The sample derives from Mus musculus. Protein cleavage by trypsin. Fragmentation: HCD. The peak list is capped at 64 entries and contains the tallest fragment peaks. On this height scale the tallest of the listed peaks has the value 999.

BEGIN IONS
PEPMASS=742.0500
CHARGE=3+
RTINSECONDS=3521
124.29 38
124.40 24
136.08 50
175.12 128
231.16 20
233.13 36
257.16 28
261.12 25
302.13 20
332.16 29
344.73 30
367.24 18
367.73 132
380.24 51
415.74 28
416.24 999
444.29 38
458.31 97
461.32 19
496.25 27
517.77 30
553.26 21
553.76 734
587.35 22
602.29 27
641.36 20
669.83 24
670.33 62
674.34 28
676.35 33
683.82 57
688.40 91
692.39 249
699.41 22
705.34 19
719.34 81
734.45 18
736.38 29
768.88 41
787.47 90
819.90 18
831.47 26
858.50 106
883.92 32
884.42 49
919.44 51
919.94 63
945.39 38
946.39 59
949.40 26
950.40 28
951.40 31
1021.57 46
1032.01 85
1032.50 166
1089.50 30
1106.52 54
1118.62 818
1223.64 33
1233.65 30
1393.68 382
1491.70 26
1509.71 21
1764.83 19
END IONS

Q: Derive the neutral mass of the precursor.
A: 2223.128 Da, i.e. (m/z − 1.00728) × 3.

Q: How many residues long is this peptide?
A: Residues: 17.

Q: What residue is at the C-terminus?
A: Arginine, R.

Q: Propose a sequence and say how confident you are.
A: [TMTpro]-RPSAN[Deamidated]C[Carbamidomethyl]DPYAVTEAIVR
P(correct): 0.98

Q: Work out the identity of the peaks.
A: 175.12 (y1+); 458.31 (y4+); 587.35 (y5+); 688.40 (y6+); 787.47 (y7+); 858.50 (y8+); 1021.57 (y9+); 1118.62 (y10+); 1233.65 (y11+); 1393.68 (y12+); 461.32 (b1+); 231.16 (b1++); 831.47 (b5+); 416.24 (b5++); 496.25 (b6++); 1106.52 (b7+); 553.76 (b7++); 602.29 (b8++); 683.82 (b9++); 719.34 (b10++); 768.88 (b11++); 883.92 (b13++); 919.44 (b14++); 257.16 (y2-NH3+); 699.41 (b4-NH3+); 1089.50 (b7-NH3+); 736.38 (precursor-NH3+++); 233.13 (internal PY-CO); 261.12 (internal PY); 302.13 (internal TEA); 332.16 (internal PYA); 136.08 (imm Y); 884.42 (b13++ iso1); 919.94 (b14++ iso1)

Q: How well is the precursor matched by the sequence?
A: Using the theoretical m/z of 742.0499, one obtains an error of +0.1 ppm.

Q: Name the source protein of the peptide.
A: Glutamine synthetase (Glul, P15105), residues 341 to 357 (not unique: other genes encoding it, 1).

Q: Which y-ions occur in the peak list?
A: y1, y4, y5, y6, y7, y8, y9, y10, y11 and y12.